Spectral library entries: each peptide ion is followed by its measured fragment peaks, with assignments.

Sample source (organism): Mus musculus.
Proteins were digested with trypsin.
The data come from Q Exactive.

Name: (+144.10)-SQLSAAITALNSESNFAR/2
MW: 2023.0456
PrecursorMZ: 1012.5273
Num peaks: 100
110.071 36
120.081 25 immonium F
126.055 9
129.102 8
130.065 12
133.043 11
136.076 23
138.055 28
145.108 52 whole tag
158.092 9 y1-NH3
159.092 33
163.119 42
169.097 8
169.133 8
171.113 9
175.119 72 y1
183.113 7
183.149 17
185.092 7
186.124 6
195.088 8
197.128 11 IT-H2O internal
202.082 14 NS internal
204.087 10
204.144 16 a1
207.138 10
211.143 8
214.118 8
215.139 7 IT internal
216.146 15
228.134 9 LN internal
228.183 7
229.129 11 y2-NH3
232.140 37 b1
240.134 7
246.156 18 y2
249.168 7
258.193 11
268.165 13 AIT-H2O internal
278.175 12
286.176 7 AIT internal
291.215 59
315.166 7 LNS internal
315.215 24
332.204 23 a2
342.190 20 b2-H2O
349.150 8 SNF internal
360.199 100 b2
362.253 11
376.197 8 y3-NH3
386.289 19
388.267 8
393.224 24 y3
404.298 11
414.283 22
445.288 42 a3
449.285 15
473.284 71 b3
490.242 6 y4-NH3
498.773 8
505.345 11
507.269 10 y4
528.326 44
535.300 8
542.307 56 b4-H2O
558.278 7
560.316 40 b4
566.778 7
594.298 38 y5
609.313 11
613.343 50 b5-H2O
631.353 58 b5
702.390 70 b6
732.475 7
733.284 6
738.358 9
761.393 9
810.374 12 y7
842.517 8
889.460 6
898.514 8 b8-H2O
907.391 14 y8-NH3
924.418 15 y8
1016.551 8
1037.501 22 y9
1108.537 33 y10
1131.555 16
1165.575 7
1166.555 7
1209.583 53 y11
1217.651 6
1218.646 8
1244.644 6
1290.639 9
1322.668 27 y12
1393.705 31 y13
1464.755 20 y14
1551.779 40 y15
1664.850 10 y16
1879.938 8
P(correct): 0.99

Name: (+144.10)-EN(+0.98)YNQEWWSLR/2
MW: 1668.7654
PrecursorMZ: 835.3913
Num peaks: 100
110.071 15
120.081 10
129.066 16
130.065 23
132.069 15
136.076 62 immonium Y
141.066 7
145.108 88 whole tag
158.092 20 y1-NH3
159.092 75 immonium W
165.342 7
173.128 8
175.119 93 y1
178.212 15
183.113 11
188.075 79
201.124 9
203.107 7
212.103 17
216.184 8
226.467 8
228.183 21
229.118 13
231.156 14
233.128 12
240.097 39
240.135 11
244.093 8
246.157 49 a1
251.103 8
258.108 14
259.152 62
261.123 9
271.176 15 y2-NH3
272.048 7
274.152 58 b1
284.123 8
287.143 42
288.203 13 y2
291.215 100
292.161 17
298.640 7
317.193 9
318.133 23
332.160 14
348.236 87
357.177 15
358.210 9 y3-NH3
361.152 9
371.167 12 b2-H2O
375.234 21 y3
386.210 13
388.194 9
389.179 61 b2
399.205 12
404.298 11
406.246 9
407.155 14
422.255 23
438.285 9
456.249 9
463.265 14
469.744 10
491.276 12
519.271 29
523.263 18
534.301 19
536.299 32
544.289 11 y4-NH3
552.243 12 b3
561.315 23 y4
590.306 21
633.286 10
649.383 18
650.245 9
650.364 9
666.286 29 b4
730.367 11 y5-NH3
747.394 66 y5
761.423 17
778.424 51
779.425 56
794.347 18 b5
832.465 11
876.439 23 y6
893.465 10
919.500 20
923.386 36 b6
933.823 10
946.458 9
1004.496 41 y7
1034.526 14
1118.536 25 y8
1281.603 66 y9
1350.622 9
1379.605 17 y10-NH3
1396.625 29 y10
1525.659 50
1526.684 26
1541.469 10
P(correct): 0.99

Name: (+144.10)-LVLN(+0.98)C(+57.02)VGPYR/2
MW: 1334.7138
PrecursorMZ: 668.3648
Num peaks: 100
110.071 3
112.087 2 immonium R-NH3
120.081 5
127.086 2 GP-CO internal
133.043 3 immonium C(cam)
136.076 5 immonium Y
145.108 32 whole tag
155.082 3 GP internal
157.108 1 y1-H2O
158.092 3 y1-NH3
169.133 1
175.119 19 y1
178.064 1
213.160 1 VL internal
230.198 14 a1
232.111 1
233.128 4 PY-CO internal
233.165 5
248.156 2
258.193 36 b1
261.123 3 PY internal
261.159 2
276.064 2 N(+0.98)C(+57.02) internal
276.149 2
278.149 2
290.147 4
291.215 7
312.178 1
318.145 3 GPY internal
321.156 3 y2-NH3
329.267 5 a2
356.280 2
357.262 26 b2
375.133 1 N(+0.98)C(+57.02)V internal
375.202 1
376.214 5
389.148 1 LN(+0.98)C(+57.02) internal
403.225 1
404.208 23
405.255 2
418.208 12 y3-NH3
432.223 1
435.233 3 y3
436.230 4
442.351 5 a3
450.234 1
462.280 3
470.346 12 b3
475.230 19 y4-NH3
475.282 5
488.355 1
492.256 11 y4
503.277 13
507.268 9
520.264 1
521.288 2
533.342 1
563.327 2
574.299 4 y5-NH3
585.373 13 b4
591.326 8 y5
610.313 1
619.331 1
620.349 4
638.309 7
654.396 2
660.344 3
691.384 3
709.345 10
717.408 2 a5
724.324 1
734.330 7 y6-NH3
745.406 6 b5
751.356 100 y6
777.333 4
820.364 2
820.444 7
821.358 2
822.442 2
844.470 1 b6
848.377 2
849.357 9 y7-NH3
851.416 2
866.382 64 y7
879.450 7
901.498 4 b7
912.408 2
933.518 1
961.453 1
962.440 3 y8-NH3
979.466 41 y8
1011.445 1
1046.598 2
1075.470 2
1078.535 34 y9
1129.636 4
1173.615 1
1174.592 1
1190.624 1
1191.618 44
P(correct): 0.99